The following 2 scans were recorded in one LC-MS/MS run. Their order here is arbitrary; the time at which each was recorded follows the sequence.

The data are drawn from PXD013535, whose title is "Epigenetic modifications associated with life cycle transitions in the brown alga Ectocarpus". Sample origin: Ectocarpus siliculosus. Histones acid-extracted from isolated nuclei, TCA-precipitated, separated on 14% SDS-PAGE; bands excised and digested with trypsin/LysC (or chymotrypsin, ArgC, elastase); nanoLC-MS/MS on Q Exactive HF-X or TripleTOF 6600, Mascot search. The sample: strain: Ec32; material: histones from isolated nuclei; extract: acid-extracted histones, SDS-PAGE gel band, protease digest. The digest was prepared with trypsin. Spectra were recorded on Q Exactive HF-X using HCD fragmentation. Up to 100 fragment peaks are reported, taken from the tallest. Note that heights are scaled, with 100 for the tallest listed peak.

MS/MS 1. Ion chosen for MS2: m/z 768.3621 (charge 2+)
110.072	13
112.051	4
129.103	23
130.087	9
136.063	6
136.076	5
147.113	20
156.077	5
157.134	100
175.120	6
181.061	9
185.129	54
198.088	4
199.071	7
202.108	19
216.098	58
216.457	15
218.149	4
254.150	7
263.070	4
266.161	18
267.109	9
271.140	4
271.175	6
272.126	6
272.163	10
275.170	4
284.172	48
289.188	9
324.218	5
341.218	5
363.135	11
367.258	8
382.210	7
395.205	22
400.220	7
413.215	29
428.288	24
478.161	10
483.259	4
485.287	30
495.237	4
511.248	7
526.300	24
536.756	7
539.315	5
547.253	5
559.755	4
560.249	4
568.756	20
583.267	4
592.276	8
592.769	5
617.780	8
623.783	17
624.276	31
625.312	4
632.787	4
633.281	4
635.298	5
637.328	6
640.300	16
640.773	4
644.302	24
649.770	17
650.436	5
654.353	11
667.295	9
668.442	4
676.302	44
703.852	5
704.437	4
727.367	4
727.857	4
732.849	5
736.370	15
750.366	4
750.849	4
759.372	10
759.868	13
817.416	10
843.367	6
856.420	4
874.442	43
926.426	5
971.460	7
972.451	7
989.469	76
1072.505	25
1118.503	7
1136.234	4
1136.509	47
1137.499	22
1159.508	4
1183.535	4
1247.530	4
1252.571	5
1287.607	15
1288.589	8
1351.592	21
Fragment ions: {"immonium H": 110.072, "y1-H2O": 129.103, "y1-NH3": 130.087, "immonium Y": 136.076, "y1": 147.113, "a2": 157.134, "b2": 185.129, "internal-SQ-H2O": 198.088, "internal-SQ": 216.098, "b3-H2O": 254.150, "internal-M(+15.99)N(+0.98)": 263.070, "y2-H2O": 266.161, "internal-EH": 267.109, "b3": 272.163, "y2": 284.172, "internal-SQM(+15.99)": 363.135, "b4-H2O": 382.210, "y3-H2O": 395.205, "b4": 400.220, "y3": 413.215, "internal-SQM(+15.99)N(+0.98)": 478.161, "b5-CH4SO": 483.259, "y8²⁺": 495.237, "y4": 526.300, "y9-CH4SO²⁺": 536.756, "b5": 547.253, "y9-H2O²⁺": 559.755, "y9-NH3²⁺": 560.249, "y9²⁺": 568.756, "y10-H2O²⁺": 623.783, "y10-NH3²⁺": 624.276, "y10²⁺": 632.787, "y5-NH3": 637.328, "y11-CH4SO²⁺": 644.302, "y5": 654.353, "y11-H2O²⁺": 667.295, "y11²⁺": 676.302, "y12²⁺": 732.849, "y6": 817.416, "y7-H2O": 856.420, "y7": 874.442, "y8-H2O": 971.460, "y8-NH3": 972.451, "y8": 989.469, "y9-CH4SO": 1072.505, "y9-H2O": 1118.503, "y9": 1136.509, "y10-NH3": 1247.530, "b11": 1252.571, "y11": 1351.592}
Proposed sequence: AISQM(+15.99)N(+0.98)GYQIEHK
Estimated probability: 0.99
Other candidates: none close
Retention time: 30.2 min

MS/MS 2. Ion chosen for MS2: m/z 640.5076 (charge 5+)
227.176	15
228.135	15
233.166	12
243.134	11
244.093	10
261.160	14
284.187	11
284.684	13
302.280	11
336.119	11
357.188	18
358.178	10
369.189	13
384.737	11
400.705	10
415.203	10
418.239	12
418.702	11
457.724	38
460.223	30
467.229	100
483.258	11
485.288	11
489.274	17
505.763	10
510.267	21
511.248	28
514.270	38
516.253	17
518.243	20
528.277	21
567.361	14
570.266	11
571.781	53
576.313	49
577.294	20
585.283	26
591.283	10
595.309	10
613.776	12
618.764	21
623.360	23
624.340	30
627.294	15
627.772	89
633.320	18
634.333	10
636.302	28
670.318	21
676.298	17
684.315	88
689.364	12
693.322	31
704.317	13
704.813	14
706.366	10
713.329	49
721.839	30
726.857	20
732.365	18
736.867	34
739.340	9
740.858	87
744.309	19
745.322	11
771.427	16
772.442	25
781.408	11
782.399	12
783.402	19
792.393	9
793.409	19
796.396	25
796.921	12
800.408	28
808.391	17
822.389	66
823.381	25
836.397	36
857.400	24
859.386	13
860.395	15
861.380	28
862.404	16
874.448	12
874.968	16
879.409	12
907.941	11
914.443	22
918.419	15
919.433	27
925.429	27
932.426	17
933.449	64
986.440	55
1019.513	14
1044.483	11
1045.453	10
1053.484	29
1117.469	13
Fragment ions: {"y7²⁺": 357.188, "y8²⁺": 400.705, "y4": 418.239, "y9²⁺": 457.724, "y5": 489.274, "y10-NH3²⁺": 505.763, "y10²⁺": 514.270, "y11²⁺": 571.781, "y6": 576.313, "b11-H2O²⁺": 618.764, "y12-H2O²⁺": 627.294, "b11²⁺": 627.772, "y12²⁺": 636.302, "b12²⁺": 684.315, "y13²⁺": 693.322, "y14-NH3²⁺": 713.329, "y14²⁺": 721.839, "b13²⁺": 740.858, "y8-H2O": 782.399, "y8": 800.408, "b14²⁺": 822.389, "y17-NH3²⁺": 907.941, "y9": 914.443, "b10": 1117.469}
Proposed sequence: ADLHETADYTHIIYIGNEDLNSHSAATAR
Estimated probability: 0.99
Other candidates: none close
Retention time: 60.6 min